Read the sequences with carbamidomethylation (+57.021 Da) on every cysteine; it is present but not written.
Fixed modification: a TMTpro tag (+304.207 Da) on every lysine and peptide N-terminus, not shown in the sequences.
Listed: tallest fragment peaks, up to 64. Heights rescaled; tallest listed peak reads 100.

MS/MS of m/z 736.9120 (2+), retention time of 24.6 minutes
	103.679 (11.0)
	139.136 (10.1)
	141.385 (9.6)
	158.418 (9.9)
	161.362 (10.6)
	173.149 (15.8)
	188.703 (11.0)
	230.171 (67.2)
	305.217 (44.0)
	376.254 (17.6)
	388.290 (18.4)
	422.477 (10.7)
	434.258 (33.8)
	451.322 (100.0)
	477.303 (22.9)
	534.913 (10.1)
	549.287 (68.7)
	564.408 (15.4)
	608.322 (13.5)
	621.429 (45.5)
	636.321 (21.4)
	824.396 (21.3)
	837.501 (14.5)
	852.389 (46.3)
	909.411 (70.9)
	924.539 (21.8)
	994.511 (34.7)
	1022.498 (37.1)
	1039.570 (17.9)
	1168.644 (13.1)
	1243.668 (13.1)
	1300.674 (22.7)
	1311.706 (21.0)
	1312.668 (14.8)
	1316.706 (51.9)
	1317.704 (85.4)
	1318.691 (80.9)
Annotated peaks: 451.322 [y1], 909.411 [b6], 549.287 [b2], 852.389 [b5], 621.429 [y3], 305.217 [whole tag], 1022.498 [b7], 994.511 [a7], 434.258 [b1], 924.539 [y6], 636.321 [b3], 824.396 [a5], 1039.570 [y7], 564.408 [y2], 837.501 [y5], 608.322 [a3]
Suggested sequence: EDSSEGIK (prob. 0.99)
Mods: only the fixed ones | Formula: C50[13C]14H107N11[15N]4O23 | Calculated monoisotopic mass: 1471.8015 Da | Precursor error: +5.4 ppm | Explained intensity: 53% | Bond coverage: 6 of 7 | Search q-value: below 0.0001 | Neutral mass: 1471.809 Da | Residues the ladder does not order: S4-E5

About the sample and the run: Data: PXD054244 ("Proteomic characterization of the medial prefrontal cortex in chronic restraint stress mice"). Sample from Mus musculus. Experimental condition: material: medial prefrontal cortex. The proteins underwent trypsin digestion. Spectra were acquired on Orbitrap Fusion Lumos.